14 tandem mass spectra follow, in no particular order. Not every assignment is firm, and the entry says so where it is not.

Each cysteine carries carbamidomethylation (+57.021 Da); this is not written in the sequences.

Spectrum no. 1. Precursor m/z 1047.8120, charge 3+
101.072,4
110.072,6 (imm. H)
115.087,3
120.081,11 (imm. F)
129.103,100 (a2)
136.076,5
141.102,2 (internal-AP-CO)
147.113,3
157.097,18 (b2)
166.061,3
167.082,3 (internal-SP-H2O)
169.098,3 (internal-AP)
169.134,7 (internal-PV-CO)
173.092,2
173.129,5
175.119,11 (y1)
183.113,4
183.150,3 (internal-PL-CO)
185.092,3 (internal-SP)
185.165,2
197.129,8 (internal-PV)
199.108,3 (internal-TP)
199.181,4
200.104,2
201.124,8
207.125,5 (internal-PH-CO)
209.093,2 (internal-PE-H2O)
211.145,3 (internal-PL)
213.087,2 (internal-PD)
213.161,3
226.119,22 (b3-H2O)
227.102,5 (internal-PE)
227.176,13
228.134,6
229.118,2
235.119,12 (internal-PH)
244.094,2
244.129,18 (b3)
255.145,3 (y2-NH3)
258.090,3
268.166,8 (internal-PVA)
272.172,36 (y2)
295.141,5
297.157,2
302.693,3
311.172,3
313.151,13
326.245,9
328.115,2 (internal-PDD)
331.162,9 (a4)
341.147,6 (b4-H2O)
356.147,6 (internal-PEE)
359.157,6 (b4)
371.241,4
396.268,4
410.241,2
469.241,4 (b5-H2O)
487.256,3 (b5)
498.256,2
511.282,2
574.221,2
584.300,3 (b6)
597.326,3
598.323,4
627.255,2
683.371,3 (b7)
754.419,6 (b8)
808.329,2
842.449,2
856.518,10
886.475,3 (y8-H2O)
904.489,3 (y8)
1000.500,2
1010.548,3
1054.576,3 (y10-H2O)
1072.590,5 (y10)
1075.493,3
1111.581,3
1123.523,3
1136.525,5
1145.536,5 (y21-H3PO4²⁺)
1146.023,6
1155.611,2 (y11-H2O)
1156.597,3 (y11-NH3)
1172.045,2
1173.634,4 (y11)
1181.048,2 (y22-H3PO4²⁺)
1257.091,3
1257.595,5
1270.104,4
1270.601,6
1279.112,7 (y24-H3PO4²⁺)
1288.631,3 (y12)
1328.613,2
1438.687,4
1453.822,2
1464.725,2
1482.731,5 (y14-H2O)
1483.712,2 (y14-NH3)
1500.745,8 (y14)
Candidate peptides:
- GVSDKPVAPEEMS(+79.97)PHPDDTPAPLFSTSPR | 95%
Modified residues: phosphorylation on S13; Calculated mass: 3140.4162 Da; Organism: Neurospora crassa; Order taken from the database: G1-V2, P9-H15, P16-D17, P20-A21, P22-S27

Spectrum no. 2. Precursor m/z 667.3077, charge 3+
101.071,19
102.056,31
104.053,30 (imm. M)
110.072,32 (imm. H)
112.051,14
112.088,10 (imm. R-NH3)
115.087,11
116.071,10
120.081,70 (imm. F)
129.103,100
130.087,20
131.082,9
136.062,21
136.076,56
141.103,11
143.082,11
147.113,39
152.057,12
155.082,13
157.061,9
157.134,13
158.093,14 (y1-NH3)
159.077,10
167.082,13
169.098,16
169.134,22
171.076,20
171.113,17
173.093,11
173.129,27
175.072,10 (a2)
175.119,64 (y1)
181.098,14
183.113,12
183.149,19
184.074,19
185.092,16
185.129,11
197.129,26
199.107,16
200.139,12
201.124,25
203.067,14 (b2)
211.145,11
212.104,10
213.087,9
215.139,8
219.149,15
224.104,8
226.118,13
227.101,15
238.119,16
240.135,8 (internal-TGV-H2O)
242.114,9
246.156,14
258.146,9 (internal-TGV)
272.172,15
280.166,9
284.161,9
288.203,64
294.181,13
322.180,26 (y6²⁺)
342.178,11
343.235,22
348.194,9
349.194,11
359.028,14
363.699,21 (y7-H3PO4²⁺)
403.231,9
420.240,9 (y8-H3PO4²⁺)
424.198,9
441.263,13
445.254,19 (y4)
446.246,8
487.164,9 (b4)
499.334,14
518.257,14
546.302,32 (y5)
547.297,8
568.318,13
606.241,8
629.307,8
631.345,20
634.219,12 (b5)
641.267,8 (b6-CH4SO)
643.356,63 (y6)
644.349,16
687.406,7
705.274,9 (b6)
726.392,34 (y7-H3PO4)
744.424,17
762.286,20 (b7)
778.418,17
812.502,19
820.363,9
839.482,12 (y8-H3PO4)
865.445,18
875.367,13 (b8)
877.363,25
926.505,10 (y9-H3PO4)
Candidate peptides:
- DSM(+15.99)HFAGLTSLT(+79.97)PTGVNR | 90%
Modified residues: oxidation on M3 and phosphorylation on T12; Calculated mass: 1998.8870 Da; Organism: Neurospora crassa; Order taken from the database: D1-S2, M3-H4, T9-T12, G15-N17

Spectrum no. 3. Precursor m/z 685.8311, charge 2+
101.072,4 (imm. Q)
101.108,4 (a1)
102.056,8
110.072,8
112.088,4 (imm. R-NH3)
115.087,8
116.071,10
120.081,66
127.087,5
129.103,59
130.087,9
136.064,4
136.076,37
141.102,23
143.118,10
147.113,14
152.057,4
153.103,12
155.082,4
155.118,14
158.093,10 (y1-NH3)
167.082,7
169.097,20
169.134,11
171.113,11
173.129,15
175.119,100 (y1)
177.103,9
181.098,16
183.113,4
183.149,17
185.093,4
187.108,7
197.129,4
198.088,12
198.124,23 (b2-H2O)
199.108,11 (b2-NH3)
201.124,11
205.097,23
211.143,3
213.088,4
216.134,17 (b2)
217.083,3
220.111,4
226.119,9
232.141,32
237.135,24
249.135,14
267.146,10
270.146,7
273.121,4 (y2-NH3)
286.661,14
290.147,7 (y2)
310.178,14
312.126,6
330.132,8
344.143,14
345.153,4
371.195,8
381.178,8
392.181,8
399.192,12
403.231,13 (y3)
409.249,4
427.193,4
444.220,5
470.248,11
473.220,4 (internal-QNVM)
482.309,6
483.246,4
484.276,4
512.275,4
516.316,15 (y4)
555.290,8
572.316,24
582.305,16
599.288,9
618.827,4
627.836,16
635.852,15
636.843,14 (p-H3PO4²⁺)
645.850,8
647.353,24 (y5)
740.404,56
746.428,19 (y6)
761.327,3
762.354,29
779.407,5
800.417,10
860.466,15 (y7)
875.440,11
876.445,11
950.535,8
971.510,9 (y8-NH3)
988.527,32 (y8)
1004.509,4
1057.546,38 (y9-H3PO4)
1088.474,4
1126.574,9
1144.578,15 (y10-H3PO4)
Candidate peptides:
- KSS(+79.97)QNVMIIDR | 98%
Modified residues: phosphorylation on S3; Calculated mass: 1369.6425 Da; Organism: Neurospora crassa; Order taken from the database: K1-S2

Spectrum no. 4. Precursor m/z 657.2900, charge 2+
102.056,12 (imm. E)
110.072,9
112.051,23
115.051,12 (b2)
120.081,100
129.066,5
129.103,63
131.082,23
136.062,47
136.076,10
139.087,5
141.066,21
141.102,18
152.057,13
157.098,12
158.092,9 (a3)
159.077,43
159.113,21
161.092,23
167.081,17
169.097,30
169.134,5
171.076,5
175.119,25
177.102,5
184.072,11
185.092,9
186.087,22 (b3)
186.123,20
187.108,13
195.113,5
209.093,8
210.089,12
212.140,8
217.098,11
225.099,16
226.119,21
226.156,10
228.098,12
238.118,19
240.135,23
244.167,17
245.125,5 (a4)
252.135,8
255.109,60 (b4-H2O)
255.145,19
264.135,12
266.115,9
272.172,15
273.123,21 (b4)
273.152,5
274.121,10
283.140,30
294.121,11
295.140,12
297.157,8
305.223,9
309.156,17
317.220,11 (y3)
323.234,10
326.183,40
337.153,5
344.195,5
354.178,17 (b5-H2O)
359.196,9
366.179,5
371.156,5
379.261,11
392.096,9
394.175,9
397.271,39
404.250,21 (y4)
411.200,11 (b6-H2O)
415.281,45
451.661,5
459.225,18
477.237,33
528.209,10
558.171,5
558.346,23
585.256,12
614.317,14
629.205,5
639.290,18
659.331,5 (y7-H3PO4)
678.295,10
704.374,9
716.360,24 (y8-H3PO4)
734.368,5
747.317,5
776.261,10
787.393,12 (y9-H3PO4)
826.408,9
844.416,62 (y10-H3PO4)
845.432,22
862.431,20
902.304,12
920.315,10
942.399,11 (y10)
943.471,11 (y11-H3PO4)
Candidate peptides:
- GGASVGAGGS(+79.97)ESGKL | 90%
- GGASVGAGGSES(+79.97)GKL | 5%
Modified residues: phosphorylation on S10; Calculated mass: 1312.5660 Da; Organism: Neurospora crassa; Order taken from the database: G6-E11, G13-L15

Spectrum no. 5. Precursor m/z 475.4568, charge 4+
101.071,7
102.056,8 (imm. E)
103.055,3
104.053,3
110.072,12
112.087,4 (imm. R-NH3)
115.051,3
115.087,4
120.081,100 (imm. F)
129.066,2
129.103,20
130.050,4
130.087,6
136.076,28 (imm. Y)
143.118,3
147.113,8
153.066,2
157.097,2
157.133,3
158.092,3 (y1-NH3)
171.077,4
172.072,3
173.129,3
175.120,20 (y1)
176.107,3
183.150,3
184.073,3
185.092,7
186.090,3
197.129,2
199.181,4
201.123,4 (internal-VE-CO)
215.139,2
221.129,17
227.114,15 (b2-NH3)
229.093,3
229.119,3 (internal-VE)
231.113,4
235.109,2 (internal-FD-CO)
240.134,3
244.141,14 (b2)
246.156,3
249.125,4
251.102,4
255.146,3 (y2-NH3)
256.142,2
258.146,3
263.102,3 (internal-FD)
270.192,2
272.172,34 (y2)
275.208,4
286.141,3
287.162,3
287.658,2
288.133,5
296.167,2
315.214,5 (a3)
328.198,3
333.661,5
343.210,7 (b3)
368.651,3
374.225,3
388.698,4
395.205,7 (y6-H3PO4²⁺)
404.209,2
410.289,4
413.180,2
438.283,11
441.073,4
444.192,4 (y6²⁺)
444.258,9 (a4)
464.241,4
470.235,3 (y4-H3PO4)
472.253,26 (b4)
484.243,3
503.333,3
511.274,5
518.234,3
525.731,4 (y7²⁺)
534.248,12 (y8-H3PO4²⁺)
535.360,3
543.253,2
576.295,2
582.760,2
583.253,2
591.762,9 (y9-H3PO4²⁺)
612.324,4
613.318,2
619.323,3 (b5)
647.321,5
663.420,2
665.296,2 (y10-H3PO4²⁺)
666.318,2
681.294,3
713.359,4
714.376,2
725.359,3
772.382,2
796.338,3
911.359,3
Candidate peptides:
- SRVEFDDYYRES(+79.97)PR | 99%
Modified residues: phosphorylation on S12; Calculated mass: 1897.7996 Da; Organism: Neurospora crassa; Order taken from the database: S1-R2, Y9-S12

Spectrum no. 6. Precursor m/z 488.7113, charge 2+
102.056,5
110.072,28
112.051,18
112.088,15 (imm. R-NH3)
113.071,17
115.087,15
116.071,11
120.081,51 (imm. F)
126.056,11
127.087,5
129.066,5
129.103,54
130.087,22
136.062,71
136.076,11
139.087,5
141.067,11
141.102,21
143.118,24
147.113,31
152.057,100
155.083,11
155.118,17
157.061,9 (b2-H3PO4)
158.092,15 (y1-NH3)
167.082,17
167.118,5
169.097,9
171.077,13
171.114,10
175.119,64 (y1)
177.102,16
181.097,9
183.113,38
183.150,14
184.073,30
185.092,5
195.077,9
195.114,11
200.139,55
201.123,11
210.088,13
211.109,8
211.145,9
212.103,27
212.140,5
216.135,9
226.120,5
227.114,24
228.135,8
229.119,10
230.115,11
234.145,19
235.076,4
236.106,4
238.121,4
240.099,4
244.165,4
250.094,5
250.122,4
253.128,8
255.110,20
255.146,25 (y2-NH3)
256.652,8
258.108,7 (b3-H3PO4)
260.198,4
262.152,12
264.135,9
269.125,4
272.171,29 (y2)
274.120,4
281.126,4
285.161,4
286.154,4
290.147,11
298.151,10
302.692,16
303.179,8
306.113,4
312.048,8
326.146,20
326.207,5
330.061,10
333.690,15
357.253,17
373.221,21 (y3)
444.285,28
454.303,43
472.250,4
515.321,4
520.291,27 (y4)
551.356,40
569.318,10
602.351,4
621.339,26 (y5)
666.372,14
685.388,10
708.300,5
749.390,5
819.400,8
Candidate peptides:
- SS(+79.97)TTFTPR | 60%
- S(+79.97)STTFTPR | 35%
Organism: Neurospora crassa

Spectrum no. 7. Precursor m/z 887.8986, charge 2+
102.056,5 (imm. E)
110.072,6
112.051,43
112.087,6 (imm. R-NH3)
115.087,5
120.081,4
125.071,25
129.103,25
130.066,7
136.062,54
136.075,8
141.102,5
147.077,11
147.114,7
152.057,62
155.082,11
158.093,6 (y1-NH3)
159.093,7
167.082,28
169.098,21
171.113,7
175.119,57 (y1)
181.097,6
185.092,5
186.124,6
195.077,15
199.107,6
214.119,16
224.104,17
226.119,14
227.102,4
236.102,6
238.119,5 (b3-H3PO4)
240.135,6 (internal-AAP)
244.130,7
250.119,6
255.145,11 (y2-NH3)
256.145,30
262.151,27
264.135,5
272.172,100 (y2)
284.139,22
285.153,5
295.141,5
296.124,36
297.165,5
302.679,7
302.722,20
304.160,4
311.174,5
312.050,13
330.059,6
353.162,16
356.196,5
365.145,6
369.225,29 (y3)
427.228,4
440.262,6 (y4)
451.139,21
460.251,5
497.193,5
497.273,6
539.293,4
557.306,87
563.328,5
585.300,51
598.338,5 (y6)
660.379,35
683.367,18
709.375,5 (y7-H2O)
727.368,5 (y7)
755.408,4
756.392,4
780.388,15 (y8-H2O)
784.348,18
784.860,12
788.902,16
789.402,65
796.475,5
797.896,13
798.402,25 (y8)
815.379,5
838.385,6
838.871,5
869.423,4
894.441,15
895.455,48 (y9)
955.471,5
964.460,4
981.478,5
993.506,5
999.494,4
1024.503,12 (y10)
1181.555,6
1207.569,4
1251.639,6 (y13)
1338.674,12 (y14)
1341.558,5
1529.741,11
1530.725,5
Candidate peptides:
- AS(+79.97)PTSGGLEPAESAAPPR | 60%
- ASPT(+79.97)SGGLEPAESAAPPR | 25%
- none of these | 15%
Organism: Neurospora crassa

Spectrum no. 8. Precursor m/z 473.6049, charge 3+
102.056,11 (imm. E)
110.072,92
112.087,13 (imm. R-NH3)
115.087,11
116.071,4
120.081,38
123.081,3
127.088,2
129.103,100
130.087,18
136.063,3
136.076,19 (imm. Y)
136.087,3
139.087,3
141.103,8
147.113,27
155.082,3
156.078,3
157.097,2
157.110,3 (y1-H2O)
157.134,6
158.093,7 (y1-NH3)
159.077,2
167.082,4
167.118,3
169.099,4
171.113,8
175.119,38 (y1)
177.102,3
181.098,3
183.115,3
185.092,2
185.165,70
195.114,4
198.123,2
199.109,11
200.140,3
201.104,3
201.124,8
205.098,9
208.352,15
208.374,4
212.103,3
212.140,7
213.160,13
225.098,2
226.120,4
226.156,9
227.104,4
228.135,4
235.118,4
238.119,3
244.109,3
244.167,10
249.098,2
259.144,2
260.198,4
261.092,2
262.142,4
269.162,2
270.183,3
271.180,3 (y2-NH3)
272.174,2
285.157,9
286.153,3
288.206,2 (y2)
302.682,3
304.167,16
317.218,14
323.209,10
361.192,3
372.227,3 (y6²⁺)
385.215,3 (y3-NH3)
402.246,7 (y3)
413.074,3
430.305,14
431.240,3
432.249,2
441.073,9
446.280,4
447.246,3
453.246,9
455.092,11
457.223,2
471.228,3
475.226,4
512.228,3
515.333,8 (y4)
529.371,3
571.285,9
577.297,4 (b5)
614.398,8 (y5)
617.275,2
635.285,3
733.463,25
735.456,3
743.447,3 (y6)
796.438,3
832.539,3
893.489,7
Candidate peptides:
- KYGVEVEVLNLR | 90%
Modified residues: none; Calculated mass: 1417.7929 Da; Organism: Neurospora crassa; Order taken from the database: K1-E5

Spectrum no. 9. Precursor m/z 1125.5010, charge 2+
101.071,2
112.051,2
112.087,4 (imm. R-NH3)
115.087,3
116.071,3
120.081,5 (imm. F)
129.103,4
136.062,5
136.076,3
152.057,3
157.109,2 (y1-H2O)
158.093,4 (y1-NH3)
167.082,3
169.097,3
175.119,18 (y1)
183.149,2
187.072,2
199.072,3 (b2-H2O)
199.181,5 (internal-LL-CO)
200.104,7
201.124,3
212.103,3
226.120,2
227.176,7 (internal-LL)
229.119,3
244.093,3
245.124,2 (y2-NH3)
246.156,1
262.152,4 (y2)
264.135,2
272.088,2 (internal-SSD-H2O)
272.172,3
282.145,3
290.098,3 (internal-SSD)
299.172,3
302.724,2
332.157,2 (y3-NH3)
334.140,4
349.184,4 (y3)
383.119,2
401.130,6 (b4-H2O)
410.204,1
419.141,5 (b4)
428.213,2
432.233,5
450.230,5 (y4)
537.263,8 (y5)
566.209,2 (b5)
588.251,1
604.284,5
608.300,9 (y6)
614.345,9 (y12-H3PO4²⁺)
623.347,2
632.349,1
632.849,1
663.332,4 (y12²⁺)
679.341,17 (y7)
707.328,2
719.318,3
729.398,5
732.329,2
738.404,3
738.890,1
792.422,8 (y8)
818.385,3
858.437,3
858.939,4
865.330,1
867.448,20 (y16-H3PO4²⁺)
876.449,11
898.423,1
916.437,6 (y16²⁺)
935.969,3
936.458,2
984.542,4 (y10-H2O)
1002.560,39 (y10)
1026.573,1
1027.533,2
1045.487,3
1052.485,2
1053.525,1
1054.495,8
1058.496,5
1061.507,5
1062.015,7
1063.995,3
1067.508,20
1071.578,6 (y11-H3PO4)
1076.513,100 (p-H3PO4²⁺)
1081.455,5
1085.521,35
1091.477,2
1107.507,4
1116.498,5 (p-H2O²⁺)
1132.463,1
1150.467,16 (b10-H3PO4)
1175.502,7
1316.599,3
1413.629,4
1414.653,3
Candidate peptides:
- (+42.01)-SSSDFETERS(+79.97)PLLAASTSSR | 99%
Modified residues: acetylation on the N-terminus and phosphorylation on S10; Calculated mass: 2248.9849 Da; Organism: Neurospora crassa; Order taken from the database: S1-D4, E6-E8, R9-S10, P11-L12

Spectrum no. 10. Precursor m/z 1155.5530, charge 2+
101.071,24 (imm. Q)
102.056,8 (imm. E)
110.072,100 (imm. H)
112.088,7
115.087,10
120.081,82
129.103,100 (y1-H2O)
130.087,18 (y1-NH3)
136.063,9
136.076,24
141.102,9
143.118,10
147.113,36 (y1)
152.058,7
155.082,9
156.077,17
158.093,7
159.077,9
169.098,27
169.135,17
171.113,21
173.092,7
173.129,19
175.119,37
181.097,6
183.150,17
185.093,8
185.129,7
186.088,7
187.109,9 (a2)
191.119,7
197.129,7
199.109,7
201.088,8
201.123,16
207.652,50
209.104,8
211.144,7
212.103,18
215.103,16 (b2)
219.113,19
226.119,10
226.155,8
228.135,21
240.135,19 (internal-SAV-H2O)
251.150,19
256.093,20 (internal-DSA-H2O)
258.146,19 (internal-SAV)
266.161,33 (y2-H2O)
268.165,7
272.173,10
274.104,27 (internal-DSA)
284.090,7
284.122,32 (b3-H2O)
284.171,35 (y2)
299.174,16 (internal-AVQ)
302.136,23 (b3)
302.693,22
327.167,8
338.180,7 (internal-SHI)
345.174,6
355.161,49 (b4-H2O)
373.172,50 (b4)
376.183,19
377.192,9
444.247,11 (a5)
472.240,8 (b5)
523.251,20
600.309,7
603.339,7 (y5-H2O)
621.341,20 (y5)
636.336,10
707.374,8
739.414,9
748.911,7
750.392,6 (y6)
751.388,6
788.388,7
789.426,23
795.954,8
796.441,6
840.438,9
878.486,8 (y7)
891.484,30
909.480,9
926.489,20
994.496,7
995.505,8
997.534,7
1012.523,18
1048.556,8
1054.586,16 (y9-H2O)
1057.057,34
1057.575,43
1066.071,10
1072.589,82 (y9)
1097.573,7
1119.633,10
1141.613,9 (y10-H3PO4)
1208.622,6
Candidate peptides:
- VDSAVQGLEATS(+79.97)PPKESHIHK | 85%
- none of these | 15%
Modified residues: phosphorylation on S12; Calculated mass: 2309.1053 Da; Organism: Neurospora crassa; Order taken from the database: V1-D2, Q6-S12, S17-I19

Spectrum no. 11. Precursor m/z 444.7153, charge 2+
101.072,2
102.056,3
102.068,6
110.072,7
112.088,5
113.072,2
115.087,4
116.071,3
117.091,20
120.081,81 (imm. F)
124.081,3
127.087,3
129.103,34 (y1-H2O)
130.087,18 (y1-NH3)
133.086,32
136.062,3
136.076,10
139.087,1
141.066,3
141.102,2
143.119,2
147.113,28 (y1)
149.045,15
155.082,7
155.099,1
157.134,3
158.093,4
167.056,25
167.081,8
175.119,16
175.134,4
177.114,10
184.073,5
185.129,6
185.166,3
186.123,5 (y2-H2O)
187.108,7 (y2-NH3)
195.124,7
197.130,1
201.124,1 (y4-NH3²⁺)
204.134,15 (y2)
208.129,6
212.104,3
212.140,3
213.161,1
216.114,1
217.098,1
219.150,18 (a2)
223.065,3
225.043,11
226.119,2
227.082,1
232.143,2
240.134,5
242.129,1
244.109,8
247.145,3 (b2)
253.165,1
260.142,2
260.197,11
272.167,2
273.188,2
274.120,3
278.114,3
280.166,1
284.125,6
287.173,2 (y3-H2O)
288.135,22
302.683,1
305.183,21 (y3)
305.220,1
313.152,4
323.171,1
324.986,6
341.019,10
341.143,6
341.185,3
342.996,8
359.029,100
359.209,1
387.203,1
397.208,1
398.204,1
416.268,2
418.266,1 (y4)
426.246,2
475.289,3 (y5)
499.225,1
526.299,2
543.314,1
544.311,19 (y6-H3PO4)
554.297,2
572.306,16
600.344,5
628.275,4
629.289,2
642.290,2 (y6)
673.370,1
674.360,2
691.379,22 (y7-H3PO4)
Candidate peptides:
- VFS(+79.97)GLTGK | 99%
Modified residues: phosphorylation on S3; Calculated mass: 887.4154 Da; Organism: Neurospora crassa; Order taken from the database: V1-F2

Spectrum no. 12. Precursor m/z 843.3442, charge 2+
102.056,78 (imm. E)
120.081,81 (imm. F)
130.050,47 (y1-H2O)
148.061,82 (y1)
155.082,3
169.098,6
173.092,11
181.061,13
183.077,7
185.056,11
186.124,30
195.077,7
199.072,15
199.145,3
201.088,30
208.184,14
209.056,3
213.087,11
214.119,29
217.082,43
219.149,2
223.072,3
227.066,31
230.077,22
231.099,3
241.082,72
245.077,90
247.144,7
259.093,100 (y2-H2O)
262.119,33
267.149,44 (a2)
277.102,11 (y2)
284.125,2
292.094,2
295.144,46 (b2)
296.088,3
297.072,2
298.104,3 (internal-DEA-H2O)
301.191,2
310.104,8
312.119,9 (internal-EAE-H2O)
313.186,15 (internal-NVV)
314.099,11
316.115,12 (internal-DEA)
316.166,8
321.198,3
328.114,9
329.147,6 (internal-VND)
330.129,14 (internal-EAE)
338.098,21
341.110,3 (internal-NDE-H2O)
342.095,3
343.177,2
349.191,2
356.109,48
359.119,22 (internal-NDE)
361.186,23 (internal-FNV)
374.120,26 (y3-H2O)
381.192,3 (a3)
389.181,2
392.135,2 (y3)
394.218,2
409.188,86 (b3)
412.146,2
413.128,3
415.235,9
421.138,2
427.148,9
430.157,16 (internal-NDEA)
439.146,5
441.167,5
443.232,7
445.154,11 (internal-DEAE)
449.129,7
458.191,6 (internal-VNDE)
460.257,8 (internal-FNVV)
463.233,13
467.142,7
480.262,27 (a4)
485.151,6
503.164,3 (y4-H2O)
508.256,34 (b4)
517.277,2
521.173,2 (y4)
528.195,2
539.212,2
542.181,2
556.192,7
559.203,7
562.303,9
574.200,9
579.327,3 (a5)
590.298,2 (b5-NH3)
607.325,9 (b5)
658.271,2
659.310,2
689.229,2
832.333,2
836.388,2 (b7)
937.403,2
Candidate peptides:
- FFNVVNDEAEEDEE | 99%
Modified residues: none; Calculated mass: 1684.6740 Da; Organism: Neurospora crassa; Order taken from the database: N6-D7, E8-E10

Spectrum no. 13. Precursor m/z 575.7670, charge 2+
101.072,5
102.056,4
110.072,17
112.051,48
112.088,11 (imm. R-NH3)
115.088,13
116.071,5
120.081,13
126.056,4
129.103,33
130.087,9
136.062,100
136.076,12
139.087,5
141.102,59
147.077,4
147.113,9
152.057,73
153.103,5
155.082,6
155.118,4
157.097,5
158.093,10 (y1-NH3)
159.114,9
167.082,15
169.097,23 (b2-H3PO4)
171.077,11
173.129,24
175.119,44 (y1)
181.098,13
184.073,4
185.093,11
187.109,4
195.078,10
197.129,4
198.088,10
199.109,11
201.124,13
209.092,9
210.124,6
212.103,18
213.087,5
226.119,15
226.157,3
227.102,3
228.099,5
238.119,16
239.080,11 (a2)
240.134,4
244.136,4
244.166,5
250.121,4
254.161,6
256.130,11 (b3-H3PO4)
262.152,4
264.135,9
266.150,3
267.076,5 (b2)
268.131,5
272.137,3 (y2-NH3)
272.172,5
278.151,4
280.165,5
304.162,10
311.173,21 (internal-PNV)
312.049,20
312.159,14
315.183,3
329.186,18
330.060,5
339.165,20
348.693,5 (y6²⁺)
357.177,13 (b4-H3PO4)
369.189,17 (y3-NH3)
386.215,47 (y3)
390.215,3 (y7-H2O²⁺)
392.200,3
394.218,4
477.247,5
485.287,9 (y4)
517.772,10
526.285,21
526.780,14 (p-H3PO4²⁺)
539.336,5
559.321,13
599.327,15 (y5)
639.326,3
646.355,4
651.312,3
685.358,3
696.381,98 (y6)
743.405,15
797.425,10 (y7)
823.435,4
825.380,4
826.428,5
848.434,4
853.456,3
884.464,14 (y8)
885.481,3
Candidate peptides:
- S(+79.97)VSTPNVPNR | 98%
Modified residues: phosphorylation on S1; Calculated mass: 1149.5180 Da; Organism: Neurospora crassa; Order taken from the database: S1-V2, P8-N9

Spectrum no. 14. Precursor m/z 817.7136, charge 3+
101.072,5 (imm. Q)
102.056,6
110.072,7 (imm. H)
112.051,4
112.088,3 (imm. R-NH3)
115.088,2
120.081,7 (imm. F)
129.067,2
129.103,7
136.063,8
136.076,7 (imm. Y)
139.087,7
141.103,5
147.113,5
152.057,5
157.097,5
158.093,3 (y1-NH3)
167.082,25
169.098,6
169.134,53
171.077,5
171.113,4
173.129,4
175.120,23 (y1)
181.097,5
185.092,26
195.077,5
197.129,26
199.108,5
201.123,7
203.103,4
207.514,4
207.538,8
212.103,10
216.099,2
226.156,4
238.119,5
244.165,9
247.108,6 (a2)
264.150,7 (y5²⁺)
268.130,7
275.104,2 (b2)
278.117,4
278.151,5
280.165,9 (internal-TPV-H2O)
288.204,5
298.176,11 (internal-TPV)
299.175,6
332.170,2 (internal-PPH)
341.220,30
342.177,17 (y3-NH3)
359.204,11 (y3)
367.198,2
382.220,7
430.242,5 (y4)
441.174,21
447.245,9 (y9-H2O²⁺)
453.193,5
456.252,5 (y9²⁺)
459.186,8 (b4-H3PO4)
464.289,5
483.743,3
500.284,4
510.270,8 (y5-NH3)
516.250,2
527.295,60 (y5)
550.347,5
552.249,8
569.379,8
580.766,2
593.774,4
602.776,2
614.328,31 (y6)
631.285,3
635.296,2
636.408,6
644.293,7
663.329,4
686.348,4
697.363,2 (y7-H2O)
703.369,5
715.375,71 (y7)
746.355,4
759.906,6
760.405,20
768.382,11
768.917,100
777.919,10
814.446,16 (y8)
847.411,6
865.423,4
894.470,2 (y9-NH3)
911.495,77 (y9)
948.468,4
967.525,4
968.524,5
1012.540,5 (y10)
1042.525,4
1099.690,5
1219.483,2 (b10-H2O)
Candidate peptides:
- (-17.03)-QYTT(+79.97)PPHTFTTTTPVTSPAPSR | 65%
- (-17.03)-QYT(+79.97)TPPHTFTTTTPVTSPAPSR | 15%
- (-17.03)-QYTTPPHT(+79.97)FTTTTPVTSPAPSR | 5%
Organism: Neurospora crassa

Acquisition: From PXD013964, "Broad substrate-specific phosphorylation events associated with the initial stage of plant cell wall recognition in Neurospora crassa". Origin (species): Neurospora crassa. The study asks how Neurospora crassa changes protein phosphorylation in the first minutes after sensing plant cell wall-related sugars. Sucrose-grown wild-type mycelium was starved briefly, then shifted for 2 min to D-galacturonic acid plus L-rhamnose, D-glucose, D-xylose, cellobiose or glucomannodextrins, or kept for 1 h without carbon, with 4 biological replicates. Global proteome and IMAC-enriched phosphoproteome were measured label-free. Digested with trypsin. These spectra were measured on Q Exactive.